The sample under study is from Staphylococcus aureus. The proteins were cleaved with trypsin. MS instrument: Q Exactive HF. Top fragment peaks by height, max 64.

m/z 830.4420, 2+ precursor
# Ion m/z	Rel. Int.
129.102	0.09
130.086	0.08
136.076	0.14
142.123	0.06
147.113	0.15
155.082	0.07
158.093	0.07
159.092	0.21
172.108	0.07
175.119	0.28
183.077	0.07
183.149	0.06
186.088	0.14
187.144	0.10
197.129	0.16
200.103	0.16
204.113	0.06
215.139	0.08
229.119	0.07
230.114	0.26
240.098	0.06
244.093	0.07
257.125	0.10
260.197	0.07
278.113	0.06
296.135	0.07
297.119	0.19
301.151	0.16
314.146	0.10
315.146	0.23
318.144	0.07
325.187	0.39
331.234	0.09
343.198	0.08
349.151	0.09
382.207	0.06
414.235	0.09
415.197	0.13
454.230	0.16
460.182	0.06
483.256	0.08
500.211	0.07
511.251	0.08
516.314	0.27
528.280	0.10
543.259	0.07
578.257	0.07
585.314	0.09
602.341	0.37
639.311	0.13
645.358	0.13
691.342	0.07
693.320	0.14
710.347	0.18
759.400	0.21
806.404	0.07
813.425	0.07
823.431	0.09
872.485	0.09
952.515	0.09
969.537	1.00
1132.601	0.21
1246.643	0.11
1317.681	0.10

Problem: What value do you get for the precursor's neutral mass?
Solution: The expression (m/z − 1.00728) × 2 evaluates to 1658.869 Da.

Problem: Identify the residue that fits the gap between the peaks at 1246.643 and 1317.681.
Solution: With a residue mass of 71.037, alanine (A) matches the gap of 71.038.

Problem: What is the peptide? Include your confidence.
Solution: ITQANYPLNEGQAIK, very strong

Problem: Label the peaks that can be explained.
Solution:
129.102 y1-H2O
130.086 y1-NH3
136.076 imm Y
147.113 y1
158.093 internal AN-CO
172.108 internal QA-CO
186.088 internal AN
187.144 a2
197.129 b2-H2O
200.103 internal QA
215.139 b2
230.114 internal TQ
244.093 internal NE
257.125 internal GQA
260.197 y2
278.113 internal NY
301.151 internal TQA
314.146 internal QAN
325.187 b3-H2O
331.234 y3
343.198 b3
349.151 internal ANY
414.235 b4
415.197 internal TQAN
454.230 internal PLNE
511.251 b5-NH3
516.314 y5
528.280 b5
639.311 internal PLNEGQ
645.358 y6
691.342 b6
759.400 y7
872.485 y8
952.515 y9-NH3
969.537 y9
1132.601 y10
1246.643 y11
1317.681 y12

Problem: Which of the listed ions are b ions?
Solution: b2, b3, b4, b5 and b6.